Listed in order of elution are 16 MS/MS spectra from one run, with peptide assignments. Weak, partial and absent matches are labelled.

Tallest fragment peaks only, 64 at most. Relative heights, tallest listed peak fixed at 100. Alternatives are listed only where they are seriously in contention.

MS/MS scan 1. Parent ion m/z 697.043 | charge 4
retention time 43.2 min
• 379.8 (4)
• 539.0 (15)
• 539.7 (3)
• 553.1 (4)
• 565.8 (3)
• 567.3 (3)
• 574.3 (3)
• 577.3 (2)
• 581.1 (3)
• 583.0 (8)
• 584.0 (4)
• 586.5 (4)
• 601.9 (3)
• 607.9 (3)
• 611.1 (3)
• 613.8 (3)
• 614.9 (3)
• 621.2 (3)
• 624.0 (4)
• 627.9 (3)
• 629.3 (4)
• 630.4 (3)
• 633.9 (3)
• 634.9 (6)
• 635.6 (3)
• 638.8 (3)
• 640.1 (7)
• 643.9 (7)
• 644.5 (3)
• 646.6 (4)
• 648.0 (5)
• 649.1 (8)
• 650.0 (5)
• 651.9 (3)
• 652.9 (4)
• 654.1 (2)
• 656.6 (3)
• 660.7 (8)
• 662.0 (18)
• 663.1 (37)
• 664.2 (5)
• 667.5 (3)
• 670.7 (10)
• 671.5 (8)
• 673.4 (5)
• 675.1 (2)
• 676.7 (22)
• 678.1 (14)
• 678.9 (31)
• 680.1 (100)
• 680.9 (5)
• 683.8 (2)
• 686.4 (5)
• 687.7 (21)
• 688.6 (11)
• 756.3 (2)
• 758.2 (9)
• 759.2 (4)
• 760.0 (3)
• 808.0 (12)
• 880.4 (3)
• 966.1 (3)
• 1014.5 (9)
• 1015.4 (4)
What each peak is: 539.0 = y14+++, 676.7 = y18+++, 678.1 = y6, 758.2 = b7, 808.0 = y14++, 1014.5 = y18++
Top hit: KDDAAWAPDSNPQDNHSEESDDVSR
How sure: 90%
Bond coverage: 3 of 24

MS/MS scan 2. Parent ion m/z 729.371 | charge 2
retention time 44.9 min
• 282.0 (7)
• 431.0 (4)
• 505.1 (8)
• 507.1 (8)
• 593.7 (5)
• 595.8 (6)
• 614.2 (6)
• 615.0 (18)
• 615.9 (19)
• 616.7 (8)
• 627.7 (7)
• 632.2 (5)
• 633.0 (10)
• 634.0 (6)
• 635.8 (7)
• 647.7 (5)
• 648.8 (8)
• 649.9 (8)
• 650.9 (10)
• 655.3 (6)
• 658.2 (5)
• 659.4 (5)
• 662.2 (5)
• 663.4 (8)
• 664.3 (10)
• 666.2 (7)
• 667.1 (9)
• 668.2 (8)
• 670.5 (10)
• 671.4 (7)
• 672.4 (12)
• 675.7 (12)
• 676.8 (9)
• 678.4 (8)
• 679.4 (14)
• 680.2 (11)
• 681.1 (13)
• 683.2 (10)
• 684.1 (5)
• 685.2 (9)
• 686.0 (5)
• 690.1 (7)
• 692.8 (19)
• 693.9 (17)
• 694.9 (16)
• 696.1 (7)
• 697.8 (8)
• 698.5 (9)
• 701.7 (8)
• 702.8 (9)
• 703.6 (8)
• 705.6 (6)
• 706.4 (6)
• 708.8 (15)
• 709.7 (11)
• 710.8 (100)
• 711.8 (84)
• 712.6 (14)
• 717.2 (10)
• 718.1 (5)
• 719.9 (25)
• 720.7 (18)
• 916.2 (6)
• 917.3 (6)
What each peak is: 679.4 = b6
Top hit: VLESIHQENFNK
How sure: 30%

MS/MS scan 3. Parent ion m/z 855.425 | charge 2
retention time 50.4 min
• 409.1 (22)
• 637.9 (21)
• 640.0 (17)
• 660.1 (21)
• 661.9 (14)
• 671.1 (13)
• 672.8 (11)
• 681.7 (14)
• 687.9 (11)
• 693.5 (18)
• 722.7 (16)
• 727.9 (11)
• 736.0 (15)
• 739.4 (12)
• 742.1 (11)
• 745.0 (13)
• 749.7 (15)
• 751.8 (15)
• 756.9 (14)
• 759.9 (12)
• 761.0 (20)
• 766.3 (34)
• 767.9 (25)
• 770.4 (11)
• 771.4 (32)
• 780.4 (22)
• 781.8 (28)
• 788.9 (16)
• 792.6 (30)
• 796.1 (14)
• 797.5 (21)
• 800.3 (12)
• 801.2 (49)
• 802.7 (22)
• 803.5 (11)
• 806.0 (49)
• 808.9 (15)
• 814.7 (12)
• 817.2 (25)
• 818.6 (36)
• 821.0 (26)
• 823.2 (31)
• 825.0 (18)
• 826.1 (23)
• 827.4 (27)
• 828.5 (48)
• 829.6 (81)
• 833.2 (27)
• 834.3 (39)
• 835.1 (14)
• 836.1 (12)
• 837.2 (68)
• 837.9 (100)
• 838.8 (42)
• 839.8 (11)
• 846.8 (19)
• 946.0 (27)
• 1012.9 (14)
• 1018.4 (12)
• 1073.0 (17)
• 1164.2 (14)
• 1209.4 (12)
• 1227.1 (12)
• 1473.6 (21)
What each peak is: 409.1 = b4, 693.5 = b7, 1473.6 = y15
Top hit: HVGDLGNIEAQDGGVTK
How sure: 90%
Bond coverage: 3 of 16

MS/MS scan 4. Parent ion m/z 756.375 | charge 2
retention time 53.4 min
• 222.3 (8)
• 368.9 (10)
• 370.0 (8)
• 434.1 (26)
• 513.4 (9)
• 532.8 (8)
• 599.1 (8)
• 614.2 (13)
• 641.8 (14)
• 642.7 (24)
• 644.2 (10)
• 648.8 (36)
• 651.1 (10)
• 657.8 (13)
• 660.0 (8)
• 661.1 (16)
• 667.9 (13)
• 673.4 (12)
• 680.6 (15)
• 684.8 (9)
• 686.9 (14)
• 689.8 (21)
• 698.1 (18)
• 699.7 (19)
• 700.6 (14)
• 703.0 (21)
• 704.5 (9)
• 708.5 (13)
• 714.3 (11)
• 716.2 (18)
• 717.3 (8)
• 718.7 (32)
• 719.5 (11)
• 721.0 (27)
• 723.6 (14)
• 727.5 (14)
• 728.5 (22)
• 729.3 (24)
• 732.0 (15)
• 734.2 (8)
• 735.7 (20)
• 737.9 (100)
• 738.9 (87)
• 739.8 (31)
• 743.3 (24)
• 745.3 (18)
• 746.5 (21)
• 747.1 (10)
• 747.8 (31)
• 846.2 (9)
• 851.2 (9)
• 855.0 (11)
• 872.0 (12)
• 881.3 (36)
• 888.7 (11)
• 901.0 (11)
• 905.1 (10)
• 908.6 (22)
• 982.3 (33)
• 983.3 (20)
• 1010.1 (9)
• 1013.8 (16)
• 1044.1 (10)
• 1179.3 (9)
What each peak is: 434.1 = y4, 614.2 = b6-NH3, 747.1 = precursor-H2O++, 881.3 = y8, 982.3 = y9, 983.3 = y9 isotope, 1179.3 = b11
Top hit: STNNLTGNYITASR
How sure: 60%

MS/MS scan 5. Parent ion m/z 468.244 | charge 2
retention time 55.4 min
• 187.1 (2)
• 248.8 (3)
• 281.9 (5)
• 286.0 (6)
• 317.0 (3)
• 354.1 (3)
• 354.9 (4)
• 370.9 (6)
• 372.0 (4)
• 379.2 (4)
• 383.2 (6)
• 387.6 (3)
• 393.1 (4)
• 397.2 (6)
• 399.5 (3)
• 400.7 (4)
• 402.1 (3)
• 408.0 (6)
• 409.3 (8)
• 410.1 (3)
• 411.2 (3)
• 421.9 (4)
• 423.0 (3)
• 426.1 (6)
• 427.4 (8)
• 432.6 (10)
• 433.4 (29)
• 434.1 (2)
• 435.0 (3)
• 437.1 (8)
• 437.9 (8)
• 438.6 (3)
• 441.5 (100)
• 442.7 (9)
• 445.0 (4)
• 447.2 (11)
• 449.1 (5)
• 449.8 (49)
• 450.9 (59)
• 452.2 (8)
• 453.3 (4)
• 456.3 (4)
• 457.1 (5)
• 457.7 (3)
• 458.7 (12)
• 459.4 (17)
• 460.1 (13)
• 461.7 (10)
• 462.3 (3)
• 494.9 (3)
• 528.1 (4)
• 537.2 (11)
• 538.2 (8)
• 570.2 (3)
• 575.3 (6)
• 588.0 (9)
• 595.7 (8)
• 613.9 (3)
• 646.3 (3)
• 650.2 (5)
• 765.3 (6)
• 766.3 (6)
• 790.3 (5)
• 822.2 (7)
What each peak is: 286.0 = b3, 408.0 = y3, 459.4 = precursor-H2O++, 460.1 = precursor-NH3++, 528.1 = b5, 537.2 = y4, 650.2 = y5, 765.3 = y6, 822.2 = y7
Top hit: LGDIEFNK
How sure: 60%

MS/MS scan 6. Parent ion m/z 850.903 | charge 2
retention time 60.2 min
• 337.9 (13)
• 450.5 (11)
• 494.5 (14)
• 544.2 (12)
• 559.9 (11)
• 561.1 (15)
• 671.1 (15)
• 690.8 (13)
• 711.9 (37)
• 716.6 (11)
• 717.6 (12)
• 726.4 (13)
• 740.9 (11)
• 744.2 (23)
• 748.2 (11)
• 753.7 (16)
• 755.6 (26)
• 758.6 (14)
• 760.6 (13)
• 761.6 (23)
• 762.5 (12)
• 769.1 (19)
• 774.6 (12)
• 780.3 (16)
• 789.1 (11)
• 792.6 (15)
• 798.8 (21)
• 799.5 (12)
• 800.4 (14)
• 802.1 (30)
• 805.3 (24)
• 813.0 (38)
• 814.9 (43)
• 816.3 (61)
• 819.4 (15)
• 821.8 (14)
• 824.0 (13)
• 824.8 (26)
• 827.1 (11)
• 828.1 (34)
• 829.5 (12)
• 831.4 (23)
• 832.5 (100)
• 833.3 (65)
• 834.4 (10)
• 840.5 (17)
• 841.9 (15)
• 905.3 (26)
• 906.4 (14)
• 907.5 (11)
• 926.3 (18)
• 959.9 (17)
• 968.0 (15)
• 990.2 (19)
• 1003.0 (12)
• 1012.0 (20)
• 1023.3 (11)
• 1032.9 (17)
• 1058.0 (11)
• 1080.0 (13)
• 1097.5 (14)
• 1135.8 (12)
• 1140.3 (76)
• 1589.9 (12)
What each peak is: none made
Top hit: none found

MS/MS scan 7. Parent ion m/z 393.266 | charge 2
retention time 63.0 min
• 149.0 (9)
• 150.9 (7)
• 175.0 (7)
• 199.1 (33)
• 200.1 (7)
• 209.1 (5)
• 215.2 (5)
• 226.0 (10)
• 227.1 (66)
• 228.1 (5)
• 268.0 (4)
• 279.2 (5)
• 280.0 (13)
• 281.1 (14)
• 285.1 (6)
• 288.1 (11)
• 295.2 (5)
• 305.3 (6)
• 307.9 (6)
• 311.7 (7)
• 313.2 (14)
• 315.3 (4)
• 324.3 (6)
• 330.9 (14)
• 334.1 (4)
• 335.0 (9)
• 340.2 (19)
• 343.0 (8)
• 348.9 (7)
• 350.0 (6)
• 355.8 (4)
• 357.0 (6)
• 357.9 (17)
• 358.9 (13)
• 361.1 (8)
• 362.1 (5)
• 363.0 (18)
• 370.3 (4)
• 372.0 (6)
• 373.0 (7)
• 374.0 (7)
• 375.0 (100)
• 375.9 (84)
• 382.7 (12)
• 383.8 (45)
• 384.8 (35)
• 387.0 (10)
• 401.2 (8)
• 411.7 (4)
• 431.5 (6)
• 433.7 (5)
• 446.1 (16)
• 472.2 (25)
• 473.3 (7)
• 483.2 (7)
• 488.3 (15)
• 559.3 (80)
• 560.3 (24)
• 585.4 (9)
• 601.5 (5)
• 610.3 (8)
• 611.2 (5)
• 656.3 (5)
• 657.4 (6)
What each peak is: 175.0 = y1, 199.1 = a2, 209.1 = b2-H2O, 227.1 = b2, 280.0 = y5++, 288.1 = y2, 340.2 = b3, 383.8 = precursor-H2O++, 446.1 = y4, 559.3 = y5, 560.3 = y5 isotope
Top hit: LLISAIR
How sure: 65%

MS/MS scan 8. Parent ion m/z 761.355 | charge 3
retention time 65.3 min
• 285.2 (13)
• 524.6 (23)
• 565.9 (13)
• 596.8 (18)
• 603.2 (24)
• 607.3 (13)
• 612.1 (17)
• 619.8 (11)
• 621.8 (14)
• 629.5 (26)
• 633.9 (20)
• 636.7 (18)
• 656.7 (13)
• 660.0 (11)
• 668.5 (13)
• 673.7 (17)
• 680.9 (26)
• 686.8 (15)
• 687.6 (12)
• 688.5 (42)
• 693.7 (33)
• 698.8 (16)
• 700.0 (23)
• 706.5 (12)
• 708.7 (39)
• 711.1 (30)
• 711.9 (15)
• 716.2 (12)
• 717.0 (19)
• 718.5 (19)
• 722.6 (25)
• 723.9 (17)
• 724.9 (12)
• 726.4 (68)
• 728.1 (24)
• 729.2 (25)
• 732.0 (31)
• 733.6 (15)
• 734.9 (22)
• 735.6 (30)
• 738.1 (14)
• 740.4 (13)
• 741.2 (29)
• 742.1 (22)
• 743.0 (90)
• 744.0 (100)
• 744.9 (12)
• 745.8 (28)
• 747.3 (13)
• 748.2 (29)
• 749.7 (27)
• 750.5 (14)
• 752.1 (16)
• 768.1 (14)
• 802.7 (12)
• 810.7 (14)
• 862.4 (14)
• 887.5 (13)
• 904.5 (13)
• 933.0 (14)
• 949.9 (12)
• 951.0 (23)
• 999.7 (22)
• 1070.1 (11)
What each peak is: none made
Top hit: no peptide assigned

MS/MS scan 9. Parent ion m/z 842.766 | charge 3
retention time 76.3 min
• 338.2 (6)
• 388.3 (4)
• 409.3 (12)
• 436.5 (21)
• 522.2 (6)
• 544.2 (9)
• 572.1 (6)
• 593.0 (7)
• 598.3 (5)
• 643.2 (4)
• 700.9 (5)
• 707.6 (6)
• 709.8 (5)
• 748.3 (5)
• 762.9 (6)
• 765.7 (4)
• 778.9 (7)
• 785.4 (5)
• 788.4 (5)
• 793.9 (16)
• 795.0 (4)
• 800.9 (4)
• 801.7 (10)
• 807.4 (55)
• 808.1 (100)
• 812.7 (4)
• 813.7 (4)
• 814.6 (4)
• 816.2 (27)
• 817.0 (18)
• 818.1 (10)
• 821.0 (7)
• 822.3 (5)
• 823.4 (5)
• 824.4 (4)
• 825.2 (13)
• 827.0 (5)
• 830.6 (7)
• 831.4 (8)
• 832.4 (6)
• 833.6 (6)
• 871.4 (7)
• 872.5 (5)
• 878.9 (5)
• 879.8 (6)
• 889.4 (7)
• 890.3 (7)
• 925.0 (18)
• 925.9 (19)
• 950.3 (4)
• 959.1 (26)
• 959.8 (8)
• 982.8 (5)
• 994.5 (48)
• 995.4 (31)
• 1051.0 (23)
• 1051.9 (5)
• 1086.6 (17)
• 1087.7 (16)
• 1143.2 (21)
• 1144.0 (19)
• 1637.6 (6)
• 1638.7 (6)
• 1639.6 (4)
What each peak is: 338.2 = b3-NH3, 388.3 = y3, 409.3 = b4-NH3, 436.5 = y8++, 598.3 = b12-H2O++, 765.7 = y14++, 793.9 = y15++, 871.4 = y8, 878.9 = y17++, 925.9 = b18-H2O++ or b18-NH3++, 959.1 = y18++, 994.5 = y19++, 1051.0 = y20++, 1086.6 = y21++, 1143.2 = y22++
Top hit: QIIALAC[Carbamidomethyl]AVGDTVNNDPDVGDKLK
How sure: 90%
Bond coverage: 10 of 23

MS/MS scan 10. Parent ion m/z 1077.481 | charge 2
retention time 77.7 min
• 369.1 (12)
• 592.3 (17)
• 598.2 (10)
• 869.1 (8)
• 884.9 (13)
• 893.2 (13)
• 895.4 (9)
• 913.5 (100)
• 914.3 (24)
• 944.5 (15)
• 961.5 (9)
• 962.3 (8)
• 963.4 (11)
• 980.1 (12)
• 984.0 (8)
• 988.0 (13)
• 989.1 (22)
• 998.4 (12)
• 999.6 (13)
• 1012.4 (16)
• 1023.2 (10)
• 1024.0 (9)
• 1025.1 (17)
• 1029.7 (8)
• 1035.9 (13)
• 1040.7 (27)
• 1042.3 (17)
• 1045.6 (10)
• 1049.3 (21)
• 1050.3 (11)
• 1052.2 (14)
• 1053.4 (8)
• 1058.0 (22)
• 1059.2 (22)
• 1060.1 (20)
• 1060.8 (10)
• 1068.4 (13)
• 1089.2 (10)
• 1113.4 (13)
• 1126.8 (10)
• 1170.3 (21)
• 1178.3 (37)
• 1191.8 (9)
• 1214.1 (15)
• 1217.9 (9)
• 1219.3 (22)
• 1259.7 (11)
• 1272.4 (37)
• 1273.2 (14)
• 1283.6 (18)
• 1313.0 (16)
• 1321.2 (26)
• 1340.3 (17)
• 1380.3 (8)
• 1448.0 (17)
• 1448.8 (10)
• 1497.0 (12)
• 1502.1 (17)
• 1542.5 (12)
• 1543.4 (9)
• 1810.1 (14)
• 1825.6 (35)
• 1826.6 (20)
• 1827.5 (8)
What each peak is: 592.3 = y6, 869.1 = y8, 913.5 = y16++, 998.4 = y9, 1068.4 = precursor-H2O++, 1113.4 = y10, 1170.3 = y11, 1283.6 = y12, 1542.5 = y14, 1543.4 = y14 isotope, 1825.6 = y16, 1826.6 = y16 isotope
Top hit: AASVPWC[Carbamidomethyl]VIGDENYGEGSSR
How sure: 90%
Bond coverage: 8 of 19

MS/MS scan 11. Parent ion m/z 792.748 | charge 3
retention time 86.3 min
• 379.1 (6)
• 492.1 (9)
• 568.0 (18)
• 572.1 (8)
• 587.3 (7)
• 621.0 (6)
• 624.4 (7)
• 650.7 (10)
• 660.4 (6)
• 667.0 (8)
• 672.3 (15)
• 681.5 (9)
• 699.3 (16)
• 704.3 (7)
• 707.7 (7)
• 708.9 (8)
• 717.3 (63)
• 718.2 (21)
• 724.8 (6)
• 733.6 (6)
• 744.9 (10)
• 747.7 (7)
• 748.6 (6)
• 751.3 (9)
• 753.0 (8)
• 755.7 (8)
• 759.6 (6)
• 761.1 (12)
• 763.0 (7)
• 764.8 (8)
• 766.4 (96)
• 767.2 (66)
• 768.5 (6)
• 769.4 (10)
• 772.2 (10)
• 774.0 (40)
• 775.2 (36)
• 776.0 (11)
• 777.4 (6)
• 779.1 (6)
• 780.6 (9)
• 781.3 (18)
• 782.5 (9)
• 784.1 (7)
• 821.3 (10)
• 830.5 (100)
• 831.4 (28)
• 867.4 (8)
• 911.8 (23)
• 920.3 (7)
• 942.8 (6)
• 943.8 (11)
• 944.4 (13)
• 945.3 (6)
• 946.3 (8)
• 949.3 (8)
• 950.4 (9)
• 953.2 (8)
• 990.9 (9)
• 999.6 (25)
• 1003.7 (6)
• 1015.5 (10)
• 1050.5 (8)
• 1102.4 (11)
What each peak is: 492.1 = y4, 587.3 = b12++, 672.3 = b14-H2O++, 681.5 = b14++, 699.3 = y6-H2O, 717.3 = y6, 718.2 = y6 isotope, 764.8 = b16-H2O++, 774.0 = b16++, 830.5 = b17++ or y7, 944.4 = y8, 945.3 = y8 isotope, 999.6 = y19++ or b20++, 1015.5 = y9, 1102.4 = y10
Top hit: GHLAADLDPLGITSANLPQLGM[Oxidation]R
How sure: 90%
Bond coverage: 7 of 22

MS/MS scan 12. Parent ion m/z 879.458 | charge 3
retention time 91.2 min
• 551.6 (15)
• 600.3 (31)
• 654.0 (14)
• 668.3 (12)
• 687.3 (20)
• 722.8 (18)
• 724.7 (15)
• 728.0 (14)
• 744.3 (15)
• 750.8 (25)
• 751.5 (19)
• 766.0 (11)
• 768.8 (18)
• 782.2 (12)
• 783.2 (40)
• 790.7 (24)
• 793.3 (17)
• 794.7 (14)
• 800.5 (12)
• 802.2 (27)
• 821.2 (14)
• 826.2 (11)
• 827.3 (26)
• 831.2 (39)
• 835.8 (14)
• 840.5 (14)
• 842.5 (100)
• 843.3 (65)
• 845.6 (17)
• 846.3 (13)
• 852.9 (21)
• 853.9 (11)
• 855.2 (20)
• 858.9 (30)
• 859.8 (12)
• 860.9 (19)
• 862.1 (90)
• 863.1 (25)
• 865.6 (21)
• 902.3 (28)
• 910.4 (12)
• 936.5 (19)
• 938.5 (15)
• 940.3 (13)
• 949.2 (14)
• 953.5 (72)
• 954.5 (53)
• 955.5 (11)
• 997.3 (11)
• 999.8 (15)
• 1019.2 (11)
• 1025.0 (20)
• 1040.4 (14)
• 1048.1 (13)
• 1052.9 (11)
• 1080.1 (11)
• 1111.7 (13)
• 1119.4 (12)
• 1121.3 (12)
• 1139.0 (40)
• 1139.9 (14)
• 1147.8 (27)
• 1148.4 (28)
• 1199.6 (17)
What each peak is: 600.3 = y5, 654.0 = b14++, 687.3 = y6, 722.8 = y15++, 744.3 = y7, 831.2 = y8, 842.5 = y18++, 858.9 = b18-H2O++, 902.3 = y9, 936.5 = b9-NH3, 953.5 = b9, 954.5 = b9 isotope, 1019.2 = b22++, 1147.8 = y24++, 1199.6 = y12
Top hit: NEVPLTSLVPAAGGMPSIASGSPINEK
How sure: 90%
Bond coverage: 10 of 26

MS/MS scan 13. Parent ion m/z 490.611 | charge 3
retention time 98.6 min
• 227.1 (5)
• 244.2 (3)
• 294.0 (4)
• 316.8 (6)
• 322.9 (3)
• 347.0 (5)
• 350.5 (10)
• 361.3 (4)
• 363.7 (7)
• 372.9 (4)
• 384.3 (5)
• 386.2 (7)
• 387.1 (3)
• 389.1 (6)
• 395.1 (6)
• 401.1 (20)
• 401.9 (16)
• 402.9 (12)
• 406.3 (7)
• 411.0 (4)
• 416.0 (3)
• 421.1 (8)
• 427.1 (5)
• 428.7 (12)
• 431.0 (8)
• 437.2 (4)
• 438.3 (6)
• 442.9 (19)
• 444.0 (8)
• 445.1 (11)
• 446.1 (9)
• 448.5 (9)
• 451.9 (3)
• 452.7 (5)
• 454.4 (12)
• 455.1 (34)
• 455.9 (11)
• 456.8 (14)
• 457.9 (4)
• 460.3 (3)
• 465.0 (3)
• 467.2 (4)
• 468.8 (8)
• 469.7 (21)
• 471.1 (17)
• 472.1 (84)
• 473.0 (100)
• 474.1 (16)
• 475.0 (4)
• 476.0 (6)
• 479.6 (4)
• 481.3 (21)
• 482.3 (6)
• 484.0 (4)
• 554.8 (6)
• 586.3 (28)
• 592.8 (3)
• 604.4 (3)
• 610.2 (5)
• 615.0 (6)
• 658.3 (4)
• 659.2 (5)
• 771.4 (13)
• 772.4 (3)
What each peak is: 350.5 = y7++, 442.9 = b8++, 471.1 = y9++ or b9++, 586.3 = y6, 658.3 = b6, 771.4 = b7, 772.4 = b7 isotope
Top hit: DGLEDQLLGIVVAK
How sure: 90%
Bond coverage: 3 of 13

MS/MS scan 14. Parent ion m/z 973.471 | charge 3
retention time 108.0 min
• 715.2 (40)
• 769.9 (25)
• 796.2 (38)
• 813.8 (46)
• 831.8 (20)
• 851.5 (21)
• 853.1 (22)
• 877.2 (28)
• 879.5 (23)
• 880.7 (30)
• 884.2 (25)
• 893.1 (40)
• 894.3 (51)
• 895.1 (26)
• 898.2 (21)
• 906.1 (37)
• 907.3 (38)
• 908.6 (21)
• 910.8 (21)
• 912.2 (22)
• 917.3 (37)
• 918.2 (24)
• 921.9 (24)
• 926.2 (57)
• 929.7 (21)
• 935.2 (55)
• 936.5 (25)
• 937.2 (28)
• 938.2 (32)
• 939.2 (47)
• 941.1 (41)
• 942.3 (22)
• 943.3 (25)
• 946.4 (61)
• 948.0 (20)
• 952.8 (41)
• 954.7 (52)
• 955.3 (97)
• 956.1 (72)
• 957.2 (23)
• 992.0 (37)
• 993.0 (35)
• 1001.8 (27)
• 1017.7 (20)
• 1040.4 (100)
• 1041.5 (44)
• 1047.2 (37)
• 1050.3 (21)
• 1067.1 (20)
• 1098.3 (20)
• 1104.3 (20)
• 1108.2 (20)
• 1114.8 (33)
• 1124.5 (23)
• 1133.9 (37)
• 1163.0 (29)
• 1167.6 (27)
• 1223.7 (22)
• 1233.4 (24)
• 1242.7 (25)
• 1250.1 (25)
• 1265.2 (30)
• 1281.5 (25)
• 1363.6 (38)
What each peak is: none made
Top hit: no peptide assigned

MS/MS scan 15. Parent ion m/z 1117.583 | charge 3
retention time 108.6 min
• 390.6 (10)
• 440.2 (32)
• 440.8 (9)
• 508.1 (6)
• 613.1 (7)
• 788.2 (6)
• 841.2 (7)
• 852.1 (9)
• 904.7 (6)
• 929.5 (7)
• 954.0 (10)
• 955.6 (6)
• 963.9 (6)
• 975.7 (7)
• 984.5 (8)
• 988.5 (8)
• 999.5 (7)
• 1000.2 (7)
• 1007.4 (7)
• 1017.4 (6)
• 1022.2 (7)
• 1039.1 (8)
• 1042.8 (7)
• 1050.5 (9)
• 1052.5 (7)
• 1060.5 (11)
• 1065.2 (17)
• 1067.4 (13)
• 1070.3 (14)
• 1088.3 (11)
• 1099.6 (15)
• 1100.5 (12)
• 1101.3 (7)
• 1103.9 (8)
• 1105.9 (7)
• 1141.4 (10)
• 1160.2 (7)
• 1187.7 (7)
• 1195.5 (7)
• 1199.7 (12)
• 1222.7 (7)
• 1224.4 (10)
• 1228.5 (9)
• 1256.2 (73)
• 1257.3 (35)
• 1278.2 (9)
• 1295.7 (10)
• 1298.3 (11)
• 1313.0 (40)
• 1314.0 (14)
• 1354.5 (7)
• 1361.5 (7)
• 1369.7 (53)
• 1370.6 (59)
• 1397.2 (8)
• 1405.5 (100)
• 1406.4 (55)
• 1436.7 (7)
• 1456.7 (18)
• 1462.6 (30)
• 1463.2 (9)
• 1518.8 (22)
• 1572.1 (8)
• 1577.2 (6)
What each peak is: 390.6 = y7++, 440.2 = y4, 904.7 = y15++, 954.0 = y16++, 955.6 = b9, 1050.5 = y27+++, 1052.5 = b10-H2O, 1067.4 = y18++ or b19++, 1141.4 = y19++, 1199.7 = b11-H2O, 1256.2 = y21++, 1313.0 = y22++, 1369.7 = y23++, 1405.5 = y24++
Top hit: TTILLANLDDFQVVNQIYAQYFPKDPPAR
How sure: 90%
Bond coverage: 11 of 28

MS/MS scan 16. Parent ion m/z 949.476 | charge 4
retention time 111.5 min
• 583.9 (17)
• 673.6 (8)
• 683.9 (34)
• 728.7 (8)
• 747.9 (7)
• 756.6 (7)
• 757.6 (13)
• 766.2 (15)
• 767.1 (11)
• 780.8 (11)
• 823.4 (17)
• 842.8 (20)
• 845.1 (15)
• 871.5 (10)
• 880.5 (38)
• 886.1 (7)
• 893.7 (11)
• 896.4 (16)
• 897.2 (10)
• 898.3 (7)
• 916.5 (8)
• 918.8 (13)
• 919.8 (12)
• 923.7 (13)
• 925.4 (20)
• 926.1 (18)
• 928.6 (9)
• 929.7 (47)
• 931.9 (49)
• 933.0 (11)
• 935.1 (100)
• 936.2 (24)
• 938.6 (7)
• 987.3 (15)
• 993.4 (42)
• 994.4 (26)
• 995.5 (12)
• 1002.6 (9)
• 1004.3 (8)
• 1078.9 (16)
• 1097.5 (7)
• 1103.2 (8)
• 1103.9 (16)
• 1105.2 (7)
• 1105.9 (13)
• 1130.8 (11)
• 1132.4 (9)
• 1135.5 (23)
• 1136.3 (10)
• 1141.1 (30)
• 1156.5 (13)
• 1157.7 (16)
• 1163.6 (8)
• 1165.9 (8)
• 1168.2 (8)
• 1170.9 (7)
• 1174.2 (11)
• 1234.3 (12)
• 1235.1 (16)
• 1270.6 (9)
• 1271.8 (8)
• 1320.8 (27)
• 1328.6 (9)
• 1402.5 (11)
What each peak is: 845.1 = b14++, 880.5 = b23+++, 896.4 = y7, 928.6 = b8, 935.1 = b24+++, 993.4 = y8, 994.4 = y8 isotope, 1141.1 = b29+++, 1156.5 = y9, 1174.2 = b30+++, 1235.1 = b21++, 1270.6 = y10
Top hit: VPIENLDFHHYLPIFFDGLAEGNYPFNFIVEK
How sure: 90%
Bond coverage: 9 of 31

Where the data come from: This one is from Pieris rapae rapae. The sample: health: wild-caught adult male. Digestion of the proteins employed trypsin. The spectra come from Orbitrap Fusion Lumos, and fragmentation was by CID. Fragment tolerance: 0.5 m/z.